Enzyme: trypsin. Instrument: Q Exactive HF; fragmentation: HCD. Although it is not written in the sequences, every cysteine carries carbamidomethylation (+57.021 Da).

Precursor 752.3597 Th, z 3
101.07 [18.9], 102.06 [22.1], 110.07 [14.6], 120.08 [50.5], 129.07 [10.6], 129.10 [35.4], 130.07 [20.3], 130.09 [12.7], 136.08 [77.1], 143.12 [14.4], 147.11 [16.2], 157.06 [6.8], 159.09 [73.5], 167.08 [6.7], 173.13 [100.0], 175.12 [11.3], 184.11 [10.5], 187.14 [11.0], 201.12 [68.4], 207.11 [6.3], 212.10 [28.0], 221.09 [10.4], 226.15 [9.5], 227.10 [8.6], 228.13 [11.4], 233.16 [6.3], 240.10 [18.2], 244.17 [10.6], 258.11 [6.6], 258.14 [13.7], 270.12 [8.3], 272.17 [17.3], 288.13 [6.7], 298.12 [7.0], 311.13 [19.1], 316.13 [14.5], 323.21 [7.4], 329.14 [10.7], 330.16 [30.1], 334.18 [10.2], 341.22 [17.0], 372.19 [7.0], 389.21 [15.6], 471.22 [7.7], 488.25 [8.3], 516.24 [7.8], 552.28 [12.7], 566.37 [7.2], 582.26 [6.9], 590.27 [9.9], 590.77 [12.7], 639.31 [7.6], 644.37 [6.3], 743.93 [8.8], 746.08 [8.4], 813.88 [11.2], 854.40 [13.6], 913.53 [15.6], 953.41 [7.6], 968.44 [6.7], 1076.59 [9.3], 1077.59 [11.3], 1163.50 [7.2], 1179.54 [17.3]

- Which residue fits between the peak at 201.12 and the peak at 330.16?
  It works out to 129.04, which fits glutamate (E) (residue mass 129.04).

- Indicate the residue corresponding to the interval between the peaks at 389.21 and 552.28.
  Taking the difference yields 163.07, in agreement with tyrosine (Y), residue mass 163.06.

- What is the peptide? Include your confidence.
  SLEWIGYINPNNGGTSYNQK
Confidence in the match: 0.99

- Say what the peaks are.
  147.11: y1, 389.21: y3, 552.28: y4, 639.31: y5, 854.40: y8, 968.44: y9, 1179.54: y11, 590.27: y11^2, 813.88: y15^2, 201.12: b2, 330.16: b3, 516.24: b4, 129.10: y1-18, 130.09: y1-17, 258.14: y2-17, 372.19: y3-17, 173.13: a2, 184.11: int NP-28, 212.10: int NP, 221.09: int GY, 228.13: int IN, 288.13: int EW-28, 298.12: int EW-18, 316.13: int EW, 334.18: int IGY, 101.07: immonium Q, 102.06: immonium E, 136.08: immonium Y, 159.09: immonium W, 590.77: y11^2 iso1

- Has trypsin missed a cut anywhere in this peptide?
  None.